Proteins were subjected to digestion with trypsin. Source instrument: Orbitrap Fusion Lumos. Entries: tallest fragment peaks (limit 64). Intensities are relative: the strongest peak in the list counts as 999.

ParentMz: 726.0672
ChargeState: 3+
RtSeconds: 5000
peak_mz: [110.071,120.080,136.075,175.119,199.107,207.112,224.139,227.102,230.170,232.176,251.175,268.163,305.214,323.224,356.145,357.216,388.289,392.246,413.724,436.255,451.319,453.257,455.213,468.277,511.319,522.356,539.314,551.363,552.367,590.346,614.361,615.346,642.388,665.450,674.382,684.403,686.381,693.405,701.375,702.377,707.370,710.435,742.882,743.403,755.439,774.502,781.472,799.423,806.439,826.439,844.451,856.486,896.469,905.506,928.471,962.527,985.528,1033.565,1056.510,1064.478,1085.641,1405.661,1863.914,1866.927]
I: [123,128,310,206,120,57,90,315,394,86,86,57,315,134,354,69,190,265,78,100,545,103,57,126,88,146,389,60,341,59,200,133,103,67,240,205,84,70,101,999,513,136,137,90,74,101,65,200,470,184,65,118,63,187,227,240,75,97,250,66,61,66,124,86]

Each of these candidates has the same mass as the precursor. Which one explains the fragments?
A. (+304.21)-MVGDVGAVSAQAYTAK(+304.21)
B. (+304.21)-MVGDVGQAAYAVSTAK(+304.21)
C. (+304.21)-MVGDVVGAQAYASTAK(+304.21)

Candidate C. For the b and y ions, the match counts are 6 for A, 6 for B and 10 for C.

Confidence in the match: very high
Identified fragments:
| m/z | ion |
|---|---|
| 136.075 | Imm-Y |
| 305.214 | tag ion |
| 436.255 | b1 |
| 451.319 | y1 |
| 522.356 | y2 |
| 693.405 | y4-17 |
| 707.370 | b4 |
| 710.435 | y4 |
| 781.472 | y5 |
| 806.439 | b5 |
| 905.506 | b6 |
| 962.527 | b7 |
| 1033.565 | b8 |